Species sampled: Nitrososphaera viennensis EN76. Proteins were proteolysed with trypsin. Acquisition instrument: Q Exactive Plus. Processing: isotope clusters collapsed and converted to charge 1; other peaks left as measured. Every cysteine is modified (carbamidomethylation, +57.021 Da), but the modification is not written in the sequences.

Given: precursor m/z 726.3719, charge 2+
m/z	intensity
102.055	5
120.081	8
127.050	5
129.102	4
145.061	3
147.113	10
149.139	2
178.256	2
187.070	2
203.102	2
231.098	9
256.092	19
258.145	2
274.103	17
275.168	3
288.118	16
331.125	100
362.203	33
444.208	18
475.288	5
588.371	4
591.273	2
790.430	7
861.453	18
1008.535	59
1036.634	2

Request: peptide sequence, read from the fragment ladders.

For the precursor at m/z 726.3719 in charge state 2+, the neutral mass is 1450.729 Da.

Starting from water plus a proton (19.018), the y series reads from the C-terminus:
y1 147.113: +128.095 = K
y2 275.168: +128.055 = Q
y3 362.203: +87.035 = S
y4 475.288: +113.085 = L/I
y5 588.371: +113.083 = L/I
y7 790.430: +202.059 = a gap that fits A + M, or D + S (order open)
y9 1008.535: +218.105 = a gap that fits A + F (order open)
Delta (MH+ - last y): 443.20 = an unread stretch

b ions in order from the N-terminus, measured from a proton (1.007):
b? 145.061: +144.054 = a gap that fits G + S (order open)
b? 274.103: +129.042 = E
b? 331.125: +57.022 = G
b? 444.208: +113.083 = L/I
b? 591.273: +147.065 = F

From b 591.273, y 790.430 and the neutral mass: 71.04 = A

What the steps support is (144.054 Da)EGLFA(202.059 Da)LLSQK; they leave the rest open. Read L as L or I.

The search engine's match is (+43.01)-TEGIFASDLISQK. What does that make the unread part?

- (+43.01)-T: calculated 144.053, observed 144.054
- SD: calculated 202.059, observed 202.059
Total: 1450.730 Da calculated, 1450.729 Da from the precursor.

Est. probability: 90%
Assigned peaks: 147.113 (y1) | 275.168 (y2) | 362.203 (y3) | 475.288 (y4) | 588.371 (y5) | 790.430 (y7) | 1008.535 (y9) | 145.061 (b1) | 274.103 (b2) | 331.125 (b3) | 444.208 (b4) | 591.273 (b5) | 129.102 (y1-H2O) | 258.145 (y2-NH3) | 256.092 (b2-H2O) | 187.070 (internal EG) | 102.055 (imm(E)) | 120.081 (imm(F))